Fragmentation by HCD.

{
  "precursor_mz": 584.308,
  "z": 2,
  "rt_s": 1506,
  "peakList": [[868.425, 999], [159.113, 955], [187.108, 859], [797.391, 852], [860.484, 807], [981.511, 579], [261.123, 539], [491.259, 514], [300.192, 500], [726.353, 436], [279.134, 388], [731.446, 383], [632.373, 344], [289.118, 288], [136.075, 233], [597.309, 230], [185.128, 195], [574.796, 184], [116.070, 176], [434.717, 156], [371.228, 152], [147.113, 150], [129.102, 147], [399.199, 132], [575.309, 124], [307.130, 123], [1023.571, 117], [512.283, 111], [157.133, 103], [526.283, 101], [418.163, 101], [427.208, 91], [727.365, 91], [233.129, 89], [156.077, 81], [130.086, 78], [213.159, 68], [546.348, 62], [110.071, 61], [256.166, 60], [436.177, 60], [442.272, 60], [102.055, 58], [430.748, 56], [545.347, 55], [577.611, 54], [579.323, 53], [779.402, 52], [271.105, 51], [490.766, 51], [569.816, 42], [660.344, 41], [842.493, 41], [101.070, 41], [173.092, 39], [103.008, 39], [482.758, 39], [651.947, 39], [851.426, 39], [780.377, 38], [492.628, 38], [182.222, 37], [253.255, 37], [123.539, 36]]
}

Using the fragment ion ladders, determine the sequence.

Precursor m/z = 584.308, charge = 2+, neutral mass = 1166.601 Da.

y series, read from the C-terminus, starting from water plus a proton (19.018):
y1 156.077: +137.059 = H
y2 271.105: +115.028 = D
y3 427.208: +156.103 = R
y5 597.309: +170.101 = a gap that could be A + V, or G + L/I
y6 726.353: +129.044 = E
y7 797.391: +71.038 = A
y8 868.425: +71.034 = A
y9 981.511: +113.086 = L/I
Mass difference, last y ion to MH+: 186.10 = a gap that could be W, or S + V

b ladder, read from the N-terminal end, beginning with a proton (1.007):
b2 187.108: +186.101 = a gap that could be S + V
b3 300.192: +113.084 = L/I
b4 371.228: +71.036 = A

What the steps support is (186.101 Da)LAAE(170.101 Da)RDH; they leave the rest open. Each L may be isoleucine.

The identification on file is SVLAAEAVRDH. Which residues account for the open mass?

SV accounts for the 186.101 gap (calc. 186.100).
AV accounts for the 170.101 gap (calc. 170.106).
Whole peptide: calculated 1166.604 Da, measured 1166.601.

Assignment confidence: 99%
Annotated peaks:
m/z 868.425: y8
m/z 159.113: a2
m/z 187.108: b2
m/z 797.391: y7
m/z 981.511: y9
m/z 491.259: y9 2+
m/z 300.192: b3
m/z 726.353: y6
m/z 597.309: y5
m/z 185.128: internal LA
m/z 434.717: y8 2+
m/z 371.228: b4
m/z 399.199: y7 2+
m/z 575.309: parent-H2O 2+
m/z 157.133: internal LA-CO
m/z 427.208: y3
m/z 156.077: y1
m/z 213.159: internal VL
m/z 110.071: imm(H)
m/z 256.166: internal LAA
m/z 102.055: imm(E)
m/z 271.105: y2